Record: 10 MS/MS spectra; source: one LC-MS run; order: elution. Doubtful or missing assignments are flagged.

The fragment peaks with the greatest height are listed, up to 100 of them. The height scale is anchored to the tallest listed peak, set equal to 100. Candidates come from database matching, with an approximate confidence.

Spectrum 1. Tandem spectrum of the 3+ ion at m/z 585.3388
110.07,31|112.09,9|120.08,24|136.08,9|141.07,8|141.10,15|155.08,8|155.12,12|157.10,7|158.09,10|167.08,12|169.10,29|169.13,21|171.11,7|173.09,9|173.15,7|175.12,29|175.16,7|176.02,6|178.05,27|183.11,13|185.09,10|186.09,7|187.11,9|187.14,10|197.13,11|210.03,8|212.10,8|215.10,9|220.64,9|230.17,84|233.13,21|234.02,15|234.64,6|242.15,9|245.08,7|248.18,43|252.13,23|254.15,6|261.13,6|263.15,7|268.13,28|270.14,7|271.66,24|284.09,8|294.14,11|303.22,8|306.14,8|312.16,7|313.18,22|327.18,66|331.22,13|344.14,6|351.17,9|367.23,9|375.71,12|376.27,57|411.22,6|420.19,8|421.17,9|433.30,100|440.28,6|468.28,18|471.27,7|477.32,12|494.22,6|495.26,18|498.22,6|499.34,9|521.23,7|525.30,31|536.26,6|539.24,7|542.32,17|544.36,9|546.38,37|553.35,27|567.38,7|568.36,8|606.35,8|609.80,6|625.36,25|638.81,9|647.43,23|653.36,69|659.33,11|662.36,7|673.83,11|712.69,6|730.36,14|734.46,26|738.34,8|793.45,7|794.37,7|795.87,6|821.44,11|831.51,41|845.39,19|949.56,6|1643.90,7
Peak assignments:
m/z 376.27: y1 +K[TMT6plex]
m/z 433.30: y2 +G
m/z 546.38: y3 +I
m/z 647.43: y4 +T
m/z 734.46: y5 +S
m/z 831.51: y6 +P
m/z 331.22: b1 +[TMT6plex]-T
m/z 468.28: b2 +H
m/z 234.64: b2++
m/z 525.30: b3 +G
m/z 263.15: b3++
m/z 653.36: b4 +Q
m/z 327.18: b4++
m/z 375.71: b5++ +P
m/z 821.44: b6 +A
m/z 411.22: b6++
m/z 254.15: b3-H2O++
m/z 303.22: a1
m/z 440.28: a2
m/z 625.36: a4
m/z 793.45: a6
m/z 252.13: int. PAT-H2O
m/z 270.14: int. PAT
m/z 110.07: imm(H)
m/z 230.17: intact tag
Best hit: [TMT6plex]-THGQPATPSTIGK[TMT6plex] picked at isotope +1 (99%)
Mods: a TMT 6/10/11-plex tag on the N-terminus and a TMT 6/10/11-plex tag on K13 | Chemical formula: C71[13C]8H131N19[15N]2O23 | Share of listed intensity explained: 45% | Measured neutral mass: 1752.995 Da (M+1 peak)

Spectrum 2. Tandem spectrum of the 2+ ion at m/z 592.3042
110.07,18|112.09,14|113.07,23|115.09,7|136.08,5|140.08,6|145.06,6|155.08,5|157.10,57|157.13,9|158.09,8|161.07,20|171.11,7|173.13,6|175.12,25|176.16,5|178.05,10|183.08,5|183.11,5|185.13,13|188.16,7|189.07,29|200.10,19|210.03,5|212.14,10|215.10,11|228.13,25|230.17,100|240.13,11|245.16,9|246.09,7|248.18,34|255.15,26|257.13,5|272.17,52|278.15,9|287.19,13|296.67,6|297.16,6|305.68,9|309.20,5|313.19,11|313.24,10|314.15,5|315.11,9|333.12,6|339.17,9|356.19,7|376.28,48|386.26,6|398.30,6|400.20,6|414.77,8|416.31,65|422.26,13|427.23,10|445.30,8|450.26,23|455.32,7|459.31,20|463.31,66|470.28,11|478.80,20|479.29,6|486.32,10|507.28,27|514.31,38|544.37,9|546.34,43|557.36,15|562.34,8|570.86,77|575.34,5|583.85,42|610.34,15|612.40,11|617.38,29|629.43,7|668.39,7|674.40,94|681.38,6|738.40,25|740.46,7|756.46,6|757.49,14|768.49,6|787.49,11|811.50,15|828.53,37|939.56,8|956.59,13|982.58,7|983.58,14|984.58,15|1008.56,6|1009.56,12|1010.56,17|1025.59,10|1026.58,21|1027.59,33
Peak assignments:
m/z 376.28: y1 +K[TMT6plex]
m/z 463.31: y2 +S
m/z 610.34: y3 +M[Oxidation]
m/z 681.38: y4 +A
m/z 738.40: y5 +G
m/z 189.07: b2 +GM
m/z 246.09: b3 +G
m/z 333.12: b4 +S
m/z 445.30: y2-H2O
m/z 546.34: y3-CH4SO
m/z 617.38: y4-CH4SO
m/z 674.40: y5-CH4SO
m/z 787.49: y6-CH4SO
m/z 315.11: b4-H2O
m/z 161.07: a2
m/z 230.17: intact tag
Best hit: GMGSLGAM[Oxidation]SK[TMT6plex] (90%)
Mods: oxidation on M8 and a TMT 6/10/11-plex tag on K10 | Chemical formula: C45[13C]4H87N12[15N]O16S2 | Share of listed intensity explained: 29% | Measured neutral mass: 1182.594 Da

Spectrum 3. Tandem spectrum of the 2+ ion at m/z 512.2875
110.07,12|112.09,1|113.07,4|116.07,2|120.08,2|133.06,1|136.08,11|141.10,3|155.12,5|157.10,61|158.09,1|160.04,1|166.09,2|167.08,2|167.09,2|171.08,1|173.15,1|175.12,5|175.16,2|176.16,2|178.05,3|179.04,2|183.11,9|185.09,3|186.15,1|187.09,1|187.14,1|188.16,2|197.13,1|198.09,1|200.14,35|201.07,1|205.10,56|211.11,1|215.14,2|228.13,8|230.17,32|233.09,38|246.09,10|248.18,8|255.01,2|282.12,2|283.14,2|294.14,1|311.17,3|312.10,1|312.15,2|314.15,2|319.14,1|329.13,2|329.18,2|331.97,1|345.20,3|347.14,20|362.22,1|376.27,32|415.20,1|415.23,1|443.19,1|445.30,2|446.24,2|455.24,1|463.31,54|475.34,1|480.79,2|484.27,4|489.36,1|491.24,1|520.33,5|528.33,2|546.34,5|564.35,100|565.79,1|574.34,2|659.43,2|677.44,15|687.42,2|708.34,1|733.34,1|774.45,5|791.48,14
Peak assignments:
m/z 376.27: y1 +K[TMT6plex]
m/z 463.31: y2 +S
m/z 564.35: y3 +T
m/z 677.44: y4 +I
m/z 791.48: y5 +N
m/z 233.09: b2 +TM
m/z 347.14: b3 +N
m/z 445.30: y2-H2O
m/z 546.34: y3-H2O
m/z 659.43: y4-H2O
m/z 774.45: y5-NH3
m/z 329.13: b3-H2O
m/z 443.19: b4-NH3
m/z 205.10: a2
m/z 319.14: a3
m/z 187.14: int. IT-CO
m/z 197.13: int. IT-H2O
m/z 200.14: int. NI-CO
m/z 215.14: int. IT
m/z 228.13: int. NI
m/z 246.09: int. MN
m/z 311.17: int. NIT-H2O
m/z 329.18: int. NIT
m/z 230.17: intact tag
Best hit: TMNITSK[TMT6plex] (98%)
Mods: a TMT 6/10/11-plex tag on K7 | Chemical formula: C40[13C]4H79N10[15N]O14S | Share of listed intensity explained: 69% | Measured neutral mass: 1022.560 Da

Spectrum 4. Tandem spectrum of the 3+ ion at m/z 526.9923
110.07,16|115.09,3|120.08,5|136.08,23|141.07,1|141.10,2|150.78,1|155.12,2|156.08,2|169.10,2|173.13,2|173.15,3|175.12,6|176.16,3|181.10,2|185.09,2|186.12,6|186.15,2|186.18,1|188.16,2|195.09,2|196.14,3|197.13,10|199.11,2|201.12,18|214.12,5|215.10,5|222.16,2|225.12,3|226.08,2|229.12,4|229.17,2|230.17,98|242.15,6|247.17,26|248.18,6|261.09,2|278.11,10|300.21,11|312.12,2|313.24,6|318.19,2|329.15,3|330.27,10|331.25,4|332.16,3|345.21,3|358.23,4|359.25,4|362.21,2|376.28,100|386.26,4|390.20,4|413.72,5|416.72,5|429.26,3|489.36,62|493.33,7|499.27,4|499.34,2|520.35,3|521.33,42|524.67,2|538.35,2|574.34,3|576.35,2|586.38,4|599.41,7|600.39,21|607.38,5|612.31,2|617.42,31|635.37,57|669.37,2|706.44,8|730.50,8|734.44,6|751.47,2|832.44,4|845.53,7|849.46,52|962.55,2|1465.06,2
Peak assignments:
m/z 376.28: y1 +K[TMT6plex]
m/z 489.36: y2 +I
m/z 617.42: y3 +Q
m/z 730.50: y4 +I
m/z 845.53: y5 +D
m/z 521.33: b2 +K[TMT6plex]Y
m/z 635.37: b3 +N
m/z 318.19: b3++
m/z 734.44: b4 +V
m/z 849.46: b5 +D
m/z 962.55: b6 +I
m/z 359.25: y1-NH3
m/z 599.41: y3-H2O
m/z 600.39: y3-NH3
m/z 832.44: b5-NH3
m/z 416.72: b5-NH3++
m/z 330.27: a1
m/z 493.33: a2
m/z 607.38: a3
m/z 706.44: a4
m/z 186.12: int. NV-CO
m/z 201.12: int. DI-CO
m/z 214.12: int. NV
m/z 215.10: int. VD
m/z 229.12: int. DI
m/z 242.15: int. IQ
m/z 278.11: int. YN
m/z 329.15: int. NVD
m/z 136.08: imm(Y)
m/z 230.17: intact tag
Best hit: K[TMT6plex]YNVDIQIK[TMT6plex] (95%)
Mods: a TMT 6/10/11-plex tag on K1 and a TMT 6/10/11-plex tag on K9 | Chemical formula: C67[13C]8H125N15[15N]2O19 | Share of listed intensity explained: 76% | Measured neutral mass: 1577.955 Da

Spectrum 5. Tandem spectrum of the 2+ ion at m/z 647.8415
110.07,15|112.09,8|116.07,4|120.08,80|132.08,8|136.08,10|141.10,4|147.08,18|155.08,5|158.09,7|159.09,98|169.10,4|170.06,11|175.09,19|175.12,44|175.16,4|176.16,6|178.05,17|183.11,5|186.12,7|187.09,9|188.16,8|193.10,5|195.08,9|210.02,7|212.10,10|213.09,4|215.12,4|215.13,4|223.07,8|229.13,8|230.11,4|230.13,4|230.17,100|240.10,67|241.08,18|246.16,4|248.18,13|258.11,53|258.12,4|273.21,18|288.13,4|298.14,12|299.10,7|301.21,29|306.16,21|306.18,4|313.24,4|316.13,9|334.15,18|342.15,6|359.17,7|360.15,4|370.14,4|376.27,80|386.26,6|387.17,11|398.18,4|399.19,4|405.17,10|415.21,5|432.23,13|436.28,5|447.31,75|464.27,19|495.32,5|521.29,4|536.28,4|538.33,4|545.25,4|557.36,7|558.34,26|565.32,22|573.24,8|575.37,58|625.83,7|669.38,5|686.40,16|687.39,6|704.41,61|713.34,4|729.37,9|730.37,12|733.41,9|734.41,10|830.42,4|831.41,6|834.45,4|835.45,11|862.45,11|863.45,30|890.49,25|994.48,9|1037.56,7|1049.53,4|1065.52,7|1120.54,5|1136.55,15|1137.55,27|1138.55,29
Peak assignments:
m/z 175.12: y1 +R
m/z 246.16: y2 +A
m/z 432.23: y3 +W
m/z 729.37: y6 +PAE
m/z 830.42: y7 +T
m/z 301.21: b1 +[TMT6plex]-A
m/z 464.27: b2 +Y
m/z 565.32: b3 +T
m/z 733.41: b5 +PA
m/z 862.45: b6 +E
m/z 158.09: y1-NH3
m/z 229.13: y2-NH3
m/z 415.21: y3-NH3
m/z 273.21: a1
m/z 436.28: a2
m/z 834.45: a6
m/z 298.14: int. PAE
m/z 387.17: int. AEW
m/z 399.19: int. TPAE
m/z 112.09: imm(R-NH3)
m/z 136.08: imm(Y)
m/z 159.09: imm(W)
m/z 230.17: intact tag
m/z 730.37: y6 13C
m/z 734.41: b5 13C
m/z 831.41: y7 13C
m/z 835.45: a6 13C
m/z 863.45: b6 13C
Best hit: [TMT6plex]-AYTPAEWAR picked at isotope +1 (80%)
Measured neutral mass: 1293.668 Da (M+1 peak)

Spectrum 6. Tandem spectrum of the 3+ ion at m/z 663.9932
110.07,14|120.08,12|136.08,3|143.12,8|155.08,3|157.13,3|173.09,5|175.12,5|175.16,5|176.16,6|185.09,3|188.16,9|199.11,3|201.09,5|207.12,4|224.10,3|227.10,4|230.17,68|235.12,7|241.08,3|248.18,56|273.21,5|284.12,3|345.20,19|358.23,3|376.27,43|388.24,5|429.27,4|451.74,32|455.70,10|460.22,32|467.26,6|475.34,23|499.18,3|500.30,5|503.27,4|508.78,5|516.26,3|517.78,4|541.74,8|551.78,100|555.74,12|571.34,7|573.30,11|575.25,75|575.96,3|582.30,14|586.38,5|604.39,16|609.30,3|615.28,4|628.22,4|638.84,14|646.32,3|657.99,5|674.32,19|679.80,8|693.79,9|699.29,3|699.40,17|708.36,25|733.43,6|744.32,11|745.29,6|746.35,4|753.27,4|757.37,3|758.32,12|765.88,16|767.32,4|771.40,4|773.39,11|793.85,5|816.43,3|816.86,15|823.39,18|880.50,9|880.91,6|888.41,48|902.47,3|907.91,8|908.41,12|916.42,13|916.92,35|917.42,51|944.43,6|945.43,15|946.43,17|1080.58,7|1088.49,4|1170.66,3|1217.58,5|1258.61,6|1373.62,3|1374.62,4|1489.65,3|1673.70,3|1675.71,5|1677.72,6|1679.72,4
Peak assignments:
m/z 376.27: y1 +K[TMT6plex]
m/z 475.34: y2 +V
m/z 604.39: y3 +E
m/z 902.47: y5 +FE[Cation:Na]
m/z 451.74: y5++
m/z 516.26: y6++ +E
m/z 551.78: y7++ +A
m/z 1217.58: y8 +D
m/z 609.30: y8++
m/z 708.36: y10++ +VV
m/z 765.88: y11++ +D
m/z 823.39: y12++ +D
m/z 345.20: b1 +[TMT6plex]-D
m/z 460.22: b2 +D
m/z 575.25: b3 +D
m/z 674.32: b4 +V
m/z 773.39: b5 +V
m/z 888.41: b6 +D
m/z 1088.49: b8 +AE
m/z 586.38: y3-H2O
m/z 646.32: a4
m/z 657.99: parent-H2O+++
m/z 173.09: int. AE-CO
m/z 201.09: int. AE
m/z 499.18: int. AEFE[Cation:Na]
m/z 120.08: imm(F)
m/z 230.17: intact tag
Best hit: [TMT6plex]-DDDVVDAEFEEVK[TMT6plex] with a sodium ion in place of a proton (+21.982 Da) (unlocalised) (90%)
Measured neutral mass: 1988.958 Da

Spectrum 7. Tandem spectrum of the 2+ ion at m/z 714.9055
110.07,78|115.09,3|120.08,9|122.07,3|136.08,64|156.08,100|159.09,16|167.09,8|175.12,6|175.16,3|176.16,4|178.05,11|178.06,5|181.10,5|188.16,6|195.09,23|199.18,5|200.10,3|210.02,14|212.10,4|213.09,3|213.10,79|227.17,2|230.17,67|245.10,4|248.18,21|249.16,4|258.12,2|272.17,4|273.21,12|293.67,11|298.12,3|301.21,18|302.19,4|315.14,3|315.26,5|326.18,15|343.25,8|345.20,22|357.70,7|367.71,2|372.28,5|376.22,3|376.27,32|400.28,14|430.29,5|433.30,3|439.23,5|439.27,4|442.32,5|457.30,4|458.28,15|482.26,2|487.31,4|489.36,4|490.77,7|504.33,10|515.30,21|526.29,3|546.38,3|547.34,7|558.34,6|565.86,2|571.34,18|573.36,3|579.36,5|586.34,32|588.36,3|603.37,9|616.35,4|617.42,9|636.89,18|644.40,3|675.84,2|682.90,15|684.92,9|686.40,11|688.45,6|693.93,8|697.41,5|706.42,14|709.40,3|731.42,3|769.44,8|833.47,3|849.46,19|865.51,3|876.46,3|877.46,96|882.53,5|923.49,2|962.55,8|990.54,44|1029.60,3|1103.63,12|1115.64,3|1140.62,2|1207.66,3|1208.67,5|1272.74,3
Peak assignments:
m/z 156.08: y1 +H
m/z 213.10: y2 +G
m/z 326.18: y3 +I
m/z 439.27: y4 +I
m/z 345.20: b1 +[TMT6plex]-D
m/z 458.28: b2 +I
m/z 515.30: b3 +G
m/z 586.34: b4 +A
m/z 877.46: b6 +QY
m/z 990.54: b7 +I
m/z 1103.63: b8 +I
m/z 195.09: y2-H2O
m/z 430.29: a2
m/z 487.31: a3
m/z 558.34: a4
m/z 849.46: a6
m/z 962.55: a7
m/z 199.18: int. II-CO
m/z 200.10: int. AQ
m/z 227.17: int. II
m/z 110.07: imm(H)
m/z 136.08: imm(Y)
m/z 230.17: intact tag
Best hit: [TMT6plex]-DIGAQYIIIGH (99%)
Mods: a TMT 6/10/11-plex tag on the N-terminus | Chemical formula: C63[13C]4H106N15[15N]O18 | Share of listed intensity explained: 59% | Measured neutral mass: 1427.796 Da | Specificity: one end was not made by the enzyme

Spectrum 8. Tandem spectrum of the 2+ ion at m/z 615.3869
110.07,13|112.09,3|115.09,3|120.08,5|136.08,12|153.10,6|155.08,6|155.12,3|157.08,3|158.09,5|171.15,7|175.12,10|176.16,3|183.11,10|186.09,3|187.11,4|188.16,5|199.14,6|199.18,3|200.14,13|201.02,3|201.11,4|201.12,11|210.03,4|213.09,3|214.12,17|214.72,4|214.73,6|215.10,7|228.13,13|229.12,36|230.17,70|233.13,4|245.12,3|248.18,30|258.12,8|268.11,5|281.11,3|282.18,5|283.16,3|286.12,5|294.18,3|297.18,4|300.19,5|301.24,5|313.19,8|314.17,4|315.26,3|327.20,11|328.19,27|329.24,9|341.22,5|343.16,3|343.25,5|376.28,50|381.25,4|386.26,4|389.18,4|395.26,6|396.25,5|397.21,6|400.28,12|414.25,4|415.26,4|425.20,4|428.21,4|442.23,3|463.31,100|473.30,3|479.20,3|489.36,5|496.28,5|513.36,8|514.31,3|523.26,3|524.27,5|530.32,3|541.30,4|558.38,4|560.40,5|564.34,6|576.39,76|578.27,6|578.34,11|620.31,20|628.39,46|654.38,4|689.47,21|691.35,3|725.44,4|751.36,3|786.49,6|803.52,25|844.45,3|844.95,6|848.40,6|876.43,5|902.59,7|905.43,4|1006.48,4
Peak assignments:
m/z 376.28: y1 +K[TMT6plex]
m/z 463.31: y2 +S
m/z 576.39: y3 +I
m/z 689.47: y4 +L
m/z 803.52: y5 +N
m/z 902.59: y6 +V
m/z 229.12: b2 +LD
m/z 328.19: b3 +V
m/z 541.30: b5 +VN
m/z 654.38: b6 +L
m/z 558.38: y3-H2O
m/z 786.49: y5-NH3
m/z 524.27: b5-NH3
m/z 201.12: a2
m/z 300.19: a3
m/z 313.19: int. VVN
m/z 314.17: int. DVV
m/z 327.20: int. VNL
m/z 341.22: int. NLI
m/z 428.21: int. DVVN
m/z 230.17: intact tag
Best hit: LDVVNLISK[TMT6plex] (99%)
Mods: a TMT 6/10/11-plex tag on K9 | Chemical formula: C53[13C]4H101N12[15N]O16 | Share of listed intensity explained: 49% | Measured neutral mass: 1228.759 Da

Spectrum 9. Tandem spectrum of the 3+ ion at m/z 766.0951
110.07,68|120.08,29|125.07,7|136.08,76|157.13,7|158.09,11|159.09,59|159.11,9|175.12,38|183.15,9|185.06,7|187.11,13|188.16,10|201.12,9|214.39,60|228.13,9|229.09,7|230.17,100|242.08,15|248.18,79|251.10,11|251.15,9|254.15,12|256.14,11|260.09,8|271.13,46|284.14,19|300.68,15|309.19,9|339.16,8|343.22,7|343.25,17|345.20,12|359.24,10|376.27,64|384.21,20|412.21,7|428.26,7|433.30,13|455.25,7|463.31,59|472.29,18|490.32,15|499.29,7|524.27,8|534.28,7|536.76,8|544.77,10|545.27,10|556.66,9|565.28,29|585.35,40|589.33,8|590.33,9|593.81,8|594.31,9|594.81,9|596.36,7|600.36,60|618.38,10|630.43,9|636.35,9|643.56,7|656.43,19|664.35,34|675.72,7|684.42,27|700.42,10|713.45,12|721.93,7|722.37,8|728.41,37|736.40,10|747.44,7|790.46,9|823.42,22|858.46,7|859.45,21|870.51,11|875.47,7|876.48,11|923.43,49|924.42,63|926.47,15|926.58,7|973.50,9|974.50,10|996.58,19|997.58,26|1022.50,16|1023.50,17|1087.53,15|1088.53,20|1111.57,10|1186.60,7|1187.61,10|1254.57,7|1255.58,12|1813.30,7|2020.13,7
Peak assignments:
m/z 376.27: y1 +K[TMT6plex]
m/z 463.31: y2 +S
m/z 300.68: y3++ +H
m/z 713.45: y4 +L
m/z 996.58: y6 +PW
m/z 343.25: b1 +[TMT6plex]-L
m/z 472.29: b2 +E
m/z 600.36: b3 +Q
m/z 728.41: b4 +Q
m/z 859.45: b5 +M
m/z 973.50: b6 +N
m/z 1087.53: b7 +N
m/z 1186.60: b8 +V
m/z 596.36: y8-NH3++
m/z 700.42: a4
m/z 534.28: int. PWLH
m/z 110.07: imm(H)
m/z 159.09: imm(W)
m/z 230.17: intact tag
m/z 974.50: b6 13C
m/z 997.58: y6 13C
m/z 1088.53: b7 13C
m/z 1187.61: b8 13C
Best hit: [TMT6plex]-LEQQMNNVLPWLHSK[TMT6plex] picked at isotope +1 (99%)
Mods: a TMT 6/10/11-plex tag on the N-terminus and a TMT 6/10/11-plex tag on K15 | Chemical formula: C98[13C]8H169N25[15N]2O27S | Share of listed intensity explained: 35% | Measured neutral mass: 2295.263 Da (M+1 peak)

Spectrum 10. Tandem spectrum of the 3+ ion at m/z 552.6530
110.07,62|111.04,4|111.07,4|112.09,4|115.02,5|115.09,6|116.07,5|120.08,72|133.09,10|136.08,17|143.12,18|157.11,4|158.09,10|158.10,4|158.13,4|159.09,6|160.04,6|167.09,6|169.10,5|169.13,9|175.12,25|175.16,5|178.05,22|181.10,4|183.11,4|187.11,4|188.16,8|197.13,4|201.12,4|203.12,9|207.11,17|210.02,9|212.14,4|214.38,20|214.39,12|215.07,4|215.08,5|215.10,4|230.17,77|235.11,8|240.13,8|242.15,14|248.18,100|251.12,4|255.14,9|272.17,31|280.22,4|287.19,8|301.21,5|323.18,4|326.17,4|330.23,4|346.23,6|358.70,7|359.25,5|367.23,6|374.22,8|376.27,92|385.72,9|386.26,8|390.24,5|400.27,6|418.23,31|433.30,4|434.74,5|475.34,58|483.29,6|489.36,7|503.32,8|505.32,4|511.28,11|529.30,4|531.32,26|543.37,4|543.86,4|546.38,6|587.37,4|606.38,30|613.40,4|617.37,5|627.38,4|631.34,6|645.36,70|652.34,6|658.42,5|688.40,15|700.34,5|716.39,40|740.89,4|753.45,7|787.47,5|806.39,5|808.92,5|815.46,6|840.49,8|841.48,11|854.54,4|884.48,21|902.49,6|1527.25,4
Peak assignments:
m/z 376.27: y1 +K[TMT6plex]
m/z 475.34: y2 +V
m/z 606.38: y3 +M
m/z 753.45: y4 +F
m/z 840.49: y5 +S
m/z 287.19: b1 +[TMT6plex]-G
m/z 418.23: b2 +M
m/z 531.32: b3 +I
m/z 645.36: b4 +N
m/z 716.39: b5 +A
m/z 815.46: b6 +V
m/z 902.49: b7 +S
m/z 359.25: y1-NH3
m/z 884.48: b7-H2O
m/z 390.24: a2
m/z 503.32: a3
m/z 617.37: a4
m/z 688.40: a5
m/z 787.47: a6
m/z 120.08: imm(F)
m/z 230.17: intact tag
m/z 841.48: y5 13C
Best hit: [TMT6plex]-GMINAVSFMVK[TMT6plex] picked at isotope +1 (99%)
Mods: a TMT 6/10/11-plex tag on the N-terminus and a TMT 6/10/11-plex tag on K11 | Chemical formula: C69[13C]8H129N15[15N]2O18S2 | Share of listed intensity explained: 46% | Measured neutral mass: 1654.937 Da (M+1 peak)

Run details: Proteins were subjected to digestion with trypsin.